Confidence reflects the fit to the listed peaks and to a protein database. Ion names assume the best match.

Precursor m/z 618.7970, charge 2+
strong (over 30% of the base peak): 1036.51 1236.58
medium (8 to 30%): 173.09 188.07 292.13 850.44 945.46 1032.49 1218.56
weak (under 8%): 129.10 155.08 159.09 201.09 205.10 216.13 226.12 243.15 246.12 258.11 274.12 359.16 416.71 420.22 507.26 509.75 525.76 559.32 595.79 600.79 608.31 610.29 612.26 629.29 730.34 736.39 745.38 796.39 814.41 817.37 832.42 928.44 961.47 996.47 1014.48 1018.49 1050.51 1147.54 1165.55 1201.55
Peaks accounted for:
  205.10 y1 +W
  292.13 y2 +S
  420.22 y3 +K
  507.26 y4 +S
  608.31 y5 +T
  736.39 y6 +K
  850.44 y7 +N
  1036.51 y9 +GE
  1165.55 y10 +E
  201.09 b2 +AE
  258.11 b3 +G
  629.29 b6 +ENK
  730.34 b7 +T
  817.37 b8 +S
  945.46 b9 +K
  1032.49 b10 +S
  274.12 y2-H2O
  832.42 y7-H2O
  416.71 y7-H2O^2+
  961.47 y8-H2O
  1018.49 y9-H2O
  509.75 y9-H2O^2+
  1147.54 y10-H2O
  612.26 b6-NH3
  928.44 b9-NH3
  1014.48 b10-H2O
  173.09 a2
  610.29 precursor-NH3^2+
  1236.58 precursor
  216.13 internal SK
  243.15 internal NK
  159.09 imm. W
Putative peptide: AEGENKTSKSW
P(correct): 0.99
Calculated monoisotopic mass: 1235.5782 Da
Precursor error: +1.0 ppm
Backbone bonds with an ion: 10 of 10
Order taken from the database: none

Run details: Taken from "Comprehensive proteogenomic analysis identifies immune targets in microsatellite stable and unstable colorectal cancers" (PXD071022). Species of origin: Homo sapiens. Conditions of this sample: material: primary tumor tissue (sigmoid colon); clinical group: colon adenocarcinoma; extract: HLA class I peptides (W6/32 immunoprecipitation). Measurement was carried out with no protease digestion. MS used: Orbitrap Ascend.